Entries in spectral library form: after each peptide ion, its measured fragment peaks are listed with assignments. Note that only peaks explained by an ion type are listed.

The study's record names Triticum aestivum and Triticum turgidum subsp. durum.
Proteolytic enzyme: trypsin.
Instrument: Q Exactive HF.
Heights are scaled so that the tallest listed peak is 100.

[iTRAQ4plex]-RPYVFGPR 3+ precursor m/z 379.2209
112.087=21 imm R-NH3
120.081=90 imm F
136.075=20 imm Y
145.109=45 cleaved tag
151.109=13 b1^2
158.092=26 y1-NH3
175.119=100 y1
255.145=43 y2-NH3
272.170=15 y2
281.167=35 b3^2
312.163=15 y3-NH3
329.191=49 y3
476.261=82 y4
533.336=23 a3
544.298=25 b3-NH3
561.321=23 b3
575.320=19 y5
Posterior probability: 99%

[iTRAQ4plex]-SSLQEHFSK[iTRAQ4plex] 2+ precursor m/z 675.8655
110.071=9 imm H
145.110=7 cleaved tag
232.141=6 b1
291.214=8 y1
319.176=3 b2
378.247=10 y2
525.313=12 y3
560.320=5 b4
662.374=6 y4
666.861=7 parent-H2O^2
689.355=10 b5
826.417=5 b6
1350.720=100 parent
Posterior probability: 99%

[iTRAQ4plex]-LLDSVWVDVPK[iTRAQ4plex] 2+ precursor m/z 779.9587
145.109=25 cleaved tag
159.091=5 imm W
230.197=7 a1
258.193=12 b1
286.153=2 internal VW
291.214=19 y1
302.134=2 internal DSV
370.256=2 y2-H2O
371.275=6 b2
388.266=100 y2
401.180=4 internal WVD
469.320=3 y3-H2O
486.302=33 b3
487.335=25 y3
545.336=2 a4
555.324=14 b4-H2O
573.334=24 b4
602.360=7 y4
644.404=4 a5
654.391=22 b5-H2O
672.402=21 b5
701.427=7 y5
858.477=8 b6
887.509=16 y6
957.544=5 b7
1072.570=18 b8
1171.644=3 b9
1188.642=3 y9
1558.902=46 parent
Posterior probability: 99%

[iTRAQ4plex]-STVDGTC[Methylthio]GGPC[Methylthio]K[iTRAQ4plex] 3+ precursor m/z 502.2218
145.109=48 cleaved tag
269.135=56 y3^2
291.214=100 y1
333.187=16 b2
432.254=33 b3
440.210=100 y2
537.261=54 y3
547.283=50 b4
594.283=31 y4
604.307=31 b5
651.308=39 y5
687.336=54 b6-H2O
Posterior probability: 99%